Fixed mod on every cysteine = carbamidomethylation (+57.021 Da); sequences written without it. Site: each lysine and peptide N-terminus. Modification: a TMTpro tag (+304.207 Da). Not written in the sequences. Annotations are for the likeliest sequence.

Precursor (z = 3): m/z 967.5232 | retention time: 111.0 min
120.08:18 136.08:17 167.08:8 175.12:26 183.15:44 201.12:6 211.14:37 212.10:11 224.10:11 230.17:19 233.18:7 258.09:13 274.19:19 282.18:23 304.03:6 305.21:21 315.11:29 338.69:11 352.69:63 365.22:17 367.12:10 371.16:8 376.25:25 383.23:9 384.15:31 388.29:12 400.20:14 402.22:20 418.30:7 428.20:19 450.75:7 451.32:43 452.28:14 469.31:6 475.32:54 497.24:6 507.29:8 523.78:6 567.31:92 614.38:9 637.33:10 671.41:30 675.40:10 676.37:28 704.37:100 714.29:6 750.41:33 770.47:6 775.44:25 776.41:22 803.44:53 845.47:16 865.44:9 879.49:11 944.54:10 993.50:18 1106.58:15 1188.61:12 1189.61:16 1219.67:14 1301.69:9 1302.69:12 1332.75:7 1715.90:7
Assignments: 175.12: y1 | 274.19: y2 | 637.33: y5 | 750.41: y6 | 865.44: y7 | 993.50: y8 | 1106.58: y9 | 1219.67: y10 | 1332.75: y11 | 1715.90: y15 | 452.28: b1 | 567.31: b2 | 704.37: b3 | 352.69: b3++ | 803.44: b4 | 402.22: b4++ | 450.75: b5++ | 507.29: b6++ | 676.37: a3 | 775.44: a4 | 183.15: internal PL-CO | 201.12: internal LS | 211.14: internal PL | 212.10: internal PN | 282.18: internal PLA | 383.23: internal PLAT | 384.15: internal PNGD | 497.24: internal PNGDI | 120.08: imm F | 305.21: intact tag
Rank 1: FDHVPLATPNGDILIQDLSFEVR
Certainty: 99%
Calculated monoisotopic mass: 2899.5404 Da
Share of listed intensity explained: 60%
Backbone bonds with an ion: 16 of 22
Protein match: ATP-binding cassette sub-family D member 3 (Abcd3, P16970)
Taxon: Rattus norvegicus
Neutral mass: 2899.548 Da
Stretches of unproven order: A7-T8, P9-D12, S19-E21

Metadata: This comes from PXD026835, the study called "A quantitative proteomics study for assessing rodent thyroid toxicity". The material is from Rattus norvegicus. The digesting enzyme was trypsin. Precursors were fragmented using HCD; instrument: Q Exactive HF.